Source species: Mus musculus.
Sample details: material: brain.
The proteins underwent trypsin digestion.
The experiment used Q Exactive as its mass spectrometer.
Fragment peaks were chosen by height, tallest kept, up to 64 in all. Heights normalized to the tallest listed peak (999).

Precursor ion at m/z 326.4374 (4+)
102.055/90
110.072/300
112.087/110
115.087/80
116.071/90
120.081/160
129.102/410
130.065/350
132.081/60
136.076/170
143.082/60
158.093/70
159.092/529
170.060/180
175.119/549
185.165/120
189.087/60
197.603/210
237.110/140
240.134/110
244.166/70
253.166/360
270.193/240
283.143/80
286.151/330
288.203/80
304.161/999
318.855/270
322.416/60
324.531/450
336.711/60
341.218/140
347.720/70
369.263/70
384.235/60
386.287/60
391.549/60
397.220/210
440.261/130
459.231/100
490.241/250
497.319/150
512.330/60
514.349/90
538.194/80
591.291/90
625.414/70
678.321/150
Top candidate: LRVQKSTWER [99%]
Theoretical neutral mass: 1301.7204 Da; Explained intensity: 55%; Bonds covered: 9 of 9; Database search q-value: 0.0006; Neutral mass: 1301.720 Da
Annotated peaks:
102.055/90 (immonium E)
110.072/300 (?)
112.087/110 (immonium R-NH3)
115.087/80 (?)
116.071/90 (?)
120.081/160 (?)
129.102/410 (?)
130.065/350 (?)
132.081/60 (?)
136.076/170 (?)
143.082/60 (?)
158.093/70 (y1-NH3)
159.092/529 (immonium W)
170.060/180 (?)
175.119/549 (y1)
185.165/120 (?)
189.087/60 (internal ST)
197.603/210 (?)
237.110/140 (y3-NH3++)
240.134/110 (?)
244.166/70 (?)
253.166/360 (b2-NH3)
270.193/240 (b2)
283.143/80 (?)
286.151/330 (y2-H2O)
288.203/80 (?)
304.161/999 (y2)
318.855/270 (?)
322.416/60 (?)
324.531/450 (?)
336.711/60 (?)
341.218/140 (?)
347.720/70 (b6-H2O++)
369.263/70 (b3)
384.235/60 (internal RVQ)
386.287/60 (?)
391.549/60 (?)
397.220/210 (y9+++)
440.261/130 (?)
459.231/100 (y7-NH3++)
490.241/250 (y3)
497.319/150 (b4)
512.330/60 (internal RVQK)
514.349/90 (?)
538.194/80 (?)
591.291/90 (y4)
625.414/70 (b5)
678.321/150 (y5)